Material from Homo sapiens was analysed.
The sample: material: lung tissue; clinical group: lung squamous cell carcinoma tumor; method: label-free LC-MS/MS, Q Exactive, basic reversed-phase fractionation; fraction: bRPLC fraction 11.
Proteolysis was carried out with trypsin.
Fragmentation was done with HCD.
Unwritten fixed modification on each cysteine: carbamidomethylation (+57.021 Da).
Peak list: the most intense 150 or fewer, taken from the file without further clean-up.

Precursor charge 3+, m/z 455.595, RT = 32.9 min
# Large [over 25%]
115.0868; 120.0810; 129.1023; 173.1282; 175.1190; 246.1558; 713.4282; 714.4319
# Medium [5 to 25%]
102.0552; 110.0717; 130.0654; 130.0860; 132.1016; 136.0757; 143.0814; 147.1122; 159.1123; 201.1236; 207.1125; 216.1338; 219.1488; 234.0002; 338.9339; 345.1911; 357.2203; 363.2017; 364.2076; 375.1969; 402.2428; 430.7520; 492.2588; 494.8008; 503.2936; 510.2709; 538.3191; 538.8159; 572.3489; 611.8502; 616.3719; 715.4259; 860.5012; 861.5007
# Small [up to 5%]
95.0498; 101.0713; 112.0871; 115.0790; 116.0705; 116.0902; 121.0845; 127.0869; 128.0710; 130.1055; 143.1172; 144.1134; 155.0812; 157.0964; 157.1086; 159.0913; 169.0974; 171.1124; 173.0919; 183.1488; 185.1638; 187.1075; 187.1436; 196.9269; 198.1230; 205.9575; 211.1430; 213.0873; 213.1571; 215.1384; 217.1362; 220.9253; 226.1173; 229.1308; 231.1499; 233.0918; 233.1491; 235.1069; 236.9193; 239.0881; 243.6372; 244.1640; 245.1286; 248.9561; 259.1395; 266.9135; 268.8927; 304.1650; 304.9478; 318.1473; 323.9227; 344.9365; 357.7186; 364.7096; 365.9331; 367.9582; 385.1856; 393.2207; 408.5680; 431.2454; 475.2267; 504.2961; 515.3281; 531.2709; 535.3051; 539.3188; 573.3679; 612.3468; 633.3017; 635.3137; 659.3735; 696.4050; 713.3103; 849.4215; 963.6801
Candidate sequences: {"(carb)-VFSKFPIKEAR": "99%"}
Chemical formula: C64H101N17O16
Backbone bonds with an ion: 10 of 10
Species: Homo sapiens
Residues the ladder does not order: none
Interpreted peaks: imm F (120.0810); a_1 (115.0868); y_6 (713.4282); y_6 isotope (714.4319); y_1 (175.1190); y_2 (246.1558); y_4 (503.2936); b_1 (143.0814); int SK (216.1338); y_7 (860.5012); y_7 isotope (861.5007); y_3 (375.1969); y_6(2+) (357.2203); y_9(2+) (538.3191); int FSKF (510.2709); int FSK (363.2017); int FS-CO (207.1125); y_7(2+) (430.7520); y_5 (616.3719); int FSK-H2O (345.1911); y_8(2+) (494.8008); imm E (102.0552); y_9(2+) isotope (538.8159); y_10(2+) (611.8502); imm F isotope (121.0845); int SK-H2O (198.1230); y_4 isotope (504.2961); y_6(2+) isotope (357.7186); int PI-CO (183.1488); int PIKEA (539.3188); y_10(2+) isotope (612.3468); int FP (245.1286); int PI (211.1430); int FS (235.1069); int SK isotope (217.1362); imm R-NH3 (112.0871); b_5-NH3 (635.3137); y_6-NH3 (696.4050); y_1-H2O (157.1086); a_1 isotope (116.0902); y_4-NH3(2+) (243.6372); y_2-NH3 (229.1308)